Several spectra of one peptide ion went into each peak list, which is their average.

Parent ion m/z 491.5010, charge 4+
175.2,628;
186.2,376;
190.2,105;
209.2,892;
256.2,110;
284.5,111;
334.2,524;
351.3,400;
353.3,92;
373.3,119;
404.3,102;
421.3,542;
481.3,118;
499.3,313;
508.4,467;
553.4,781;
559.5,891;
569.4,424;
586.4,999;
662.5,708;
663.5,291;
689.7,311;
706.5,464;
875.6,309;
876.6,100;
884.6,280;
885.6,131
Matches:
1. HVDFSYPSRPDIQVFR, 90%
Modifications: none
Elemental formula: C90H131N25O25
Intensity explained: 61%
Peak annotations:
175.2,628 "y1";
186.2,376 "unassigned";
190.2,105 "unassigned";
209.2,892 "a2";
256.2,110 "unassigned";
284.5,111 "unassigned";
334.2,524 "b3-H2O";
351.3,400 "unassigned";
353.3,92 "unassigned";
373.3,119 "y9+++";
404.3,102 "y3-NH3";
421.3,542 "y3";
481.3,118 "b4-H2O";
499.3,313 "b4";
508.4,467 "unassigned";
553.4,781 "unassigned";
559.5,891 "y9++";
569.4,424 "unassigned";
586.4,999 "b5";
662.5,708 "y5";
663.5,291 "y5 13C";
689.7,311 "y11++";
706.5,464 "unassigned";
875.6,309 "unassigned";
876.6,100 "unassigned";
884.6,280 "unassigned";
885.6,131 "unassigned"

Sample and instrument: Sample species: Zea mays. The data were collected using HCD fragmentation. Fragments were measured at unit resolution, so match them within 0.5 m/z.